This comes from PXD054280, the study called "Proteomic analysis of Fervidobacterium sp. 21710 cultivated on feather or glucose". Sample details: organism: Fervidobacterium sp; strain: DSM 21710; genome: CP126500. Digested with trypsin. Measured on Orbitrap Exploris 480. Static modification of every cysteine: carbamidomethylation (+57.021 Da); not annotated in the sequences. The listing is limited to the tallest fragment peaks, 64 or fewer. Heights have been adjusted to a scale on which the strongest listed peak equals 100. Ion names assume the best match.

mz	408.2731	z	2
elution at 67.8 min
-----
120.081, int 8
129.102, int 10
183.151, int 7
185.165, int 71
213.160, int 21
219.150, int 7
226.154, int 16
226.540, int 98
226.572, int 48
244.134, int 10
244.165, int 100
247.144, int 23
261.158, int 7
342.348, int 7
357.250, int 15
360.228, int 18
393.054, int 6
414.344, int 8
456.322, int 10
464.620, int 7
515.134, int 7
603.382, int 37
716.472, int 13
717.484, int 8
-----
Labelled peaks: imm. F at 120.08; y1-H2O at 129.10; a2 at 185.17; b2 at 213.16; FV-CO internal at 219.15; y2-H2O at 226.15; y2 at 244.17; FV internal at 247.14; LF internal at 261.16; y3 at 357.25; b3 at 360.23; y4 at 456.32; y5 at 603.38; y6 at 716.47
Candidate: VLFVLPK (99%)
Modifications: none | Chemical formula: C42H70N8O8 | Calculated monoisotopic mass: 814.5317 Da | Cleavages seen: 5 of 6 | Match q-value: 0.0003 | Precursor neutral mass: 814.532 Da